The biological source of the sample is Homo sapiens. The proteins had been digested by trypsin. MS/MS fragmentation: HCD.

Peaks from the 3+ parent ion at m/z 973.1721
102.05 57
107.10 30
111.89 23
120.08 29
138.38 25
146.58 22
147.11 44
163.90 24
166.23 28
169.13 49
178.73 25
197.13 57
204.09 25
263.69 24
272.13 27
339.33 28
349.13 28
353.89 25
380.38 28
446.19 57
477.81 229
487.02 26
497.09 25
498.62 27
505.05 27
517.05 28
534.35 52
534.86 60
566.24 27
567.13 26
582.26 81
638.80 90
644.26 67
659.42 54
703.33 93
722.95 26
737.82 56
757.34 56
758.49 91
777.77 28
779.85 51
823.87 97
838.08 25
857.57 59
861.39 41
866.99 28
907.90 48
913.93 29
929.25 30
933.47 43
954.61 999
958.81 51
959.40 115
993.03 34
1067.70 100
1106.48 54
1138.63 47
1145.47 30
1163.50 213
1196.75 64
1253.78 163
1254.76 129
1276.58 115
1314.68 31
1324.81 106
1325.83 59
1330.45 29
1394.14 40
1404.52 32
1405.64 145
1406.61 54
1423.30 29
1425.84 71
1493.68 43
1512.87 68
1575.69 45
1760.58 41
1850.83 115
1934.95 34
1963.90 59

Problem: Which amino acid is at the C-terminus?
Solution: The residue is lysine (K).

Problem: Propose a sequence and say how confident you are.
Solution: (ac)-TFSHELSDFGLESTAGEIPVVAIRTAK (confident)

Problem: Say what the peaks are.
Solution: {"102.05": "imm E", "120.08": "imm F", "147.11": "y_1", "169.13": "PV-28 internal", "197.13": "PV internal", "477.81": "y_9(2+)", "534.35": "y_10(2+)", "534.86": "y_10(2+) isotope", "582.26": "b_10(2+)", "638.80": "b_11(2+)", "644.26": "b_5", "659.42": "y_6", "703.33": "b_12(2+)", "737.82": "b_13-18(2+)", "757.34": "b_6", "758.49": "y_7", "823.87": "b_15-18(2+)", "857.57": "y_8", "861.39": "b_16(2+)", "954.61": "y_9", "959.40": "b_8", "1067.70": "y_10", "1106.48": "b_9", "1145.47": "b_10-18", "1163.50": "b_10", "1196.75": "y_11", "1253.78": "y_12", "1276.58": "b_11", "1324.81": "y_13", "1405.64": "b_12", "1425.84": "y_14", "1512.87": "y_15", "1575.69": "b_14-18", "1850.83": "b_17", "1963.90": "b_18"}

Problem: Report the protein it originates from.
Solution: Protein disulfide-isomerase A3 (PDIA3, P30101), residues 306 to 332.

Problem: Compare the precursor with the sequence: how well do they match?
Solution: By calculation the m/z is 973.1696, which means an error of +2.6 ppm.